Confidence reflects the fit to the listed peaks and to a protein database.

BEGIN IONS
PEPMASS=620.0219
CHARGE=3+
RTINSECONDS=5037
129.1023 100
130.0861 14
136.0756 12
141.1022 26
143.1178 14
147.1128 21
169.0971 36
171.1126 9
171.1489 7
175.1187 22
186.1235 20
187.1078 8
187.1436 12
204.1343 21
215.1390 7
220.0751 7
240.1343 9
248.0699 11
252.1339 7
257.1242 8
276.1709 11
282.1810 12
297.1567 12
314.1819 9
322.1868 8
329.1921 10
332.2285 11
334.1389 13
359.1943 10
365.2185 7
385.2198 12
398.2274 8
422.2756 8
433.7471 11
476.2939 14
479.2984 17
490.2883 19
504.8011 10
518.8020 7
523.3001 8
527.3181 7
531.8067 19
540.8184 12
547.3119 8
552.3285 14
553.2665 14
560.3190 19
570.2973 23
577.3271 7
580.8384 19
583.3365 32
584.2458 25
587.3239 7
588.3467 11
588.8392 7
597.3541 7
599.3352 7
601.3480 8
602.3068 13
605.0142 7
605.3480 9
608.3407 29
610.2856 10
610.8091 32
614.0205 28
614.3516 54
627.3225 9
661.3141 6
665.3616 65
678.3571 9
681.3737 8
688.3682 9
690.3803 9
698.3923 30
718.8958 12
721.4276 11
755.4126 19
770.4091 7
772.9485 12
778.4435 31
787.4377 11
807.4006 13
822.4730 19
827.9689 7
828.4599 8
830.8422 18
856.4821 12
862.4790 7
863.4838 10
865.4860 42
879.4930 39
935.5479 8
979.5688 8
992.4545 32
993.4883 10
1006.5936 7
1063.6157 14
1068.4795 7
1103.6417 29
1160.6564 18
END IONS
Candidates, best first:
#1 KGQAGQKPALTIGEFK(cam)K - 0.60
#2 KGQAGQKPALTIGEFKK(cam) - 0.15
Localization is not certain.
Neutral mass: 1857.044 Da
Explained peaks for the first candidate: y1-H2O+ = 129.1023 | y1-NH3+ = 130.0861 | internal IG-CO = 143.1178 | y1+ = 147.1128 | b2-NH3+ = 169.0971 | internal IG = 171.1126 | b2+ = 186.1235 | internal LT-CO = 187.1436 | internal LT = 215.1390 | internal GQA = 257.1242 | internal PAL = 282.1810 | b3-NH3+ = 297.1567 | b3+ = 314.1819 | y2+ = 332.2285 | internal GEF = 334.1389 | b4+ = 385.2198 | b8++ = 398.2274 | b9++ = 433.7471 | y3+ = 479.2984 | b10++ = 490.2883 | y9-H2O++ = 523.3001 | b11-H2O++ = 531.8067 | b11++ = 540.8184 | b6-NH3+ = 553.2665 | b6+ = 570.2973 | y16+++ = 577.3271 | y10++ = 580.8384 | b12-H2O++ = 588.3467 | b12-NH3++ = 588.8392 | b12++ = 597.3541 | y4+ = 608.3407 | precursor-H2O+++ = 614.0205 | precursor-NH3+++ = 614.3516 | y5+ = 665.3616 | b7-NH3+ = 681.3737 | b14++ = 690.3803 | b7+ = 698.3923 | b15-NH3++ = 755.4126 | y14++ = 772.9485 | y6+ = 778.4435 | y15-H2O++ = 827.9689 | y15-NH3++ = 828.4599 | b16++ = 856.4821 | y16++ = 865.4860 | y7+ = 879.4930 | b10+ = 979.5688 | y9+ = 1063.6157 | y10+ = 1160.6564

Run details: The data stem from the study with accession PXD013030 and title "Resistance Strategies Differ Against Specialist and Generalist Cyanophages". The sample: organism: Synechococcus; treatment: uninfected. Protease: trypsin. Measured on Q Exactive (HCD).